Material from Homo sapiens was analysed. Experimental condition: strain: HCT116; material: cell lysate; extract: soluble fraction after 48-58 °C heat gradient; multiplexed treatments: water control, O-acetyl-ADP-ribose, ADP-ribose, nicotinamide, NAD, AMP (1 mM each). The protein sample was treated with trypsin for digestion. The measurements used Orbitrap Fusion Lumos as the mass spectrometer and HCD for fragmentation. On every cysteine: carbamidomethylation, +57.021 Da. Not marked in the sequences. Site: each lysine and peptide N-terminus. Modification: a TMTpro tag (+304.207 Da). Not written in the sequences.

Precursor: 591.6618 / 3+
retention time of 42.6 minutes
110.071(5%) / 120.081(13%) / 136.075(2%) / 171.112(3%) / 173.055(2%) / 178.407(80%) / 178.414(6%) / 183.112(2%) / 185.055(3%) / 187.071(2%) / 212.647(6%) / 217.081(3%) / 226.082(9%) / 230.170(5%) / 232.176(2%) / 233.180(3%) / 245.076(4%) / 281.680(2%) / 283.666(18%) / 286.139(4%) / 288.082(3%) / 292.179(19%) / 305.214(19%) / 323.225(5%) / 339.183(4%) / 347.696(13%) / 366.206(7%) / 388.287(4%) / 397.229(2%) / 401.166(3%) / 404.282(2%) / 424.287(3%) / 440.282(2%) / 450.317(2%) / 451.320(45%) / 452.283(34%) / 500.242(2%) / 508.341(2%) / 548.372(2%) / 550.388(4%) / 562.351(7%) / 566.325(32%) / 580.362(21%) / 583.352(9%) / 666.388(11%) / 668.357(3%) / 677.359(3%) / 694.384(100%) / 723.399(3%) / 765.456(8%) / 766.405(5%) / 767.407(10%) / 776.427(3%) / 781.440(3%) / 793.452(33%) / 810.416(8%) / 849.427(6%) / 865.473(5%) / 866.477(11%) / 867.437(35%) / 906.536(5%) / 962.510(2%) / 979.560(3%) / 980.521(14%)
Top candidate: FNQVLGDDEK [confident, 99%]
PTMs: only the fixed ones
Elemental formula: C66[13C]14H127N15[15N]4O25
Monoisotopic mass: 1771.9602 Da
Precursor error: +1.9 ppm
Matched intensity: 62%
Cleavages seen: 8 of 9
From protein: Sister chromatid cohesion protein PDS5 homolog A (PDS5A, Q29RF7)
Residues: 559-568
Species: Homo sapiens
Identified fragments: 120.081 (imm(F)), 171.112 (int(LG)), 173.055 (int(GD)), 217.081 (int(DE-CO)), 245.076 (int(DE)), 281.680 (y2-H2O^2), 286.139 (int(LGD)), 288.082 (int(GDD)), 305.214 (cleaved tag), 401.166 (int(LGDD)), 424.287 (a1), 451.320 (y1), 452.283 (b1), 562.351 (y2-H2O), 566.325 (b2), 580.362 (y2), 666.388 (a3), 677.359 (b3-NH3), 694.384 (b3), 765.456 (a4), 776.427 (b4-NH3), 793.452 (b4), 810.416 (y4), 849.427 (y5-H2O), 867.437 (y5), 906.536 (b5), 962.510 (y6-H2O), 980.521 (y6)